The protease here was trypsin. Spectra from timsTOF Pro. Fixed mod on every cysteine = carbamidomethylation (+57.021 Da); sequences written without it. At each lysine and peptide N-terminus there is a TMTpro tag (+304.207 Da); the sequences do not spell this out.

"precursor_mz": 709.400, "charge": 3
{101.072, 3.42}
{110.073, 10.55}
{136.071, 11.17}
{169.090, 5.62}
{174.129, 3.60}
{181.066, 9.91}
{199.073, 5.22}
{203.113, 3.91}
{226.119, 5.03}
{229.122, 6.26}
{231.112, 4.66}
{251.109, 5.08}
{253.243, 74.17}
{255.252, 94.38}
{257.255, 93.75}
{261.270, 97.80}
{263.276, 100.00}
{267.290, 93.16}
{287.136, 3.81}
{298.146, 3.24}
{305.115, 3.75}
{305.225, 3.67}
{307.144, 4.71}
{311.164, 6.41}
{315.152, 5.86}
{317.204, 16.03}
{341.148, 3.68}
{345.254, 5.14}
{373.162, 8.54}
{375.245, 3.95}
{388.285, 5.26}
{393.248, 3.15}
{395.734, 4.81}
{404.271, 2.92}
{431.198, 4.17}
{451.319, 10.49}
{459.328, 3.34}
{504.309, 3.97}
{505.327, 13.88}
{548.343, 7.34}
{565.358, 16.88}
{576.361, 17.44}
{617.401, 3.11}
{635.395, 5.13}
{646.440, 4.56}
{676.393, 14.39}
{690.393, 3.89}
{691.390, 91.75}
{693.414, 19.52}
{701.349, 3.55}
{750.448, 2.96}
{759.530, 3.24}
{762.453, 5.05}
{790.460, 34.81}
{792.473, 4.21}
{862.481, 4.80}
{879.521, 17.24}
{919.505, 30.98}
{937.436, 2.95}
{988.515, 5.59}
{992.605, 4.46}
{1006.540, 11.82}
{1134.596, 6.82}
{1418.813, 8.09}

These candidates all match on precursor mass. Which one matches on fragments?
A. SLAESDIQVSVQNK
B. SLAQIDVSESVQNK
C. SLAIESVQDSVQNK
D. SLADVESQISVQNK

The peptide is SLADVESQISVQNK (D).

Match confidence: 99%
Ion assignments: [(691.390, "b4"), (790.460, "b5"), (919.505, "b6"), (693.414, "y3"), (576.361, "b3"), (879.521, "y5"), (565.358, "y2"), (676.393, "y3-NH3"), (505.327, "b2"), (1006.540, "b7"), (451.319, "y1"), (548.343, "y2-NH3"), (1134.596, "b8"), (988.515, "b7-H2O"), (862.481, "y5-NH3"), (992.605, "y6"), (101.072, "immonium Q")]